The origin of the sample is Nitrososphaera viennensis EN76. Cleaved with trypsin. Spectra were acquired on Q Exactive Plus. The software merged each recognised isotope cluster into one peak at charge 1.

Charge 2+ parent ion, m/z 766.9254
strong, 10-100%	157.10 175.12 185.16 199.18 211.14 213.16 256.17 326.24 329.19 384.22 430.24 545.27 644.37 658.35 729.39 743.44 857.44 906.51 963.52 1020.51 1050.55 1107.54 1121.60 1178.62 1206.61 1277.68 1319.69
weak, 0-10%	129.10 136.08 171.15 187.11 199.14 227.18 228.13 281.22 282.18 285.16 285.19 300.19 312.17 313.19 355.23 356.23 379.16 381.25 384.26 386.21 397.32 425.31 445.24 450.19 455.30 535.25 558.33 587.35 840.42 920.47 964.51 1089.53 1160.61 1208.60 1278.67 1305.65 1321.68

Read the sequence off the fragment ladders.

Precursor m/z 766.9254, charge 2+, neutral mass 1531.836 Da.

y series, read from the C-terminus, starting from water plus a proton (19.018):
y1 175.12: +156.10 = R
y ion 587.35: +412.23 = an open gap
y ion 644.37: +57.02 = G
y ion 743.44: +99.07 = V
y ion 906.51: +163.07 = Y
y ion 963.52: +57.01 = G
y ion 1050.55: +87.03 = S
y ion 1121.60: +71.05 = A
y ion 1178.62: +57.02 = G
y ion 1277.68: +99.06 = V
Last y -> MH+ (whole peptide): 255.16 = a gap that fits R + V (order open)

Stepping through the b ions from the N-terminus, beginning from a proton (1.007):
b ion 157.10: +156.09 = a gap that fits R, or G + V (order open)
b ion 256.17: +99.07 = V
b ion 355.23: +99.06 = V

Combined: (156.09 Da)VVGASGYVG(412.23 Da)R. These steps give only the mass of each gap.

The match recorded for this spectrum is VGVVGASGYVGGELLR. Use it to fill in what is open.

VG accounts for the 156.09 gap (calc. 156.090).
GELL accounts for the 412.23 gap (calc. 412.232).
Total: 1531.836 Da calculated, 1531.836 Da from the precursor.

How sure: very strong, 99%
Fragment assignments: 129.10 is a2, 136.08 is immonium Y, 157.10 is b2, 175.12 is y1, 228.13 is internal-VGA, 256.17 is b3, 313.19 is internal-GVVG, 355.23 is b4, 379.16 is internal-ASGY, 384.26 is y3-NH3, 445.24 is y8-NH3++, 587.35 is y5, 644.37 is y6, 743.44 is y7, 906.51 is y8, 963.52 is y9, 1050.55 is y10, 1121.60 is y11, 1160.61 is y12-H2O, 1178.62 is y12, 1277.68 is y13
Probable co-eluting peptide: VILVSYQALDTPGR (2+, m/z 766.43): 213.16 is b2, 326.24 is b3, 329.19 is y3, 425.31 is b4, 430.24 is y4, 545.27 is y5, 658.35 is y6, 729.39 is y7, 857.44 is y8, 1020.51 is y9, 1107.54 is y10, 1206.61 is y11, 1319.69 is y12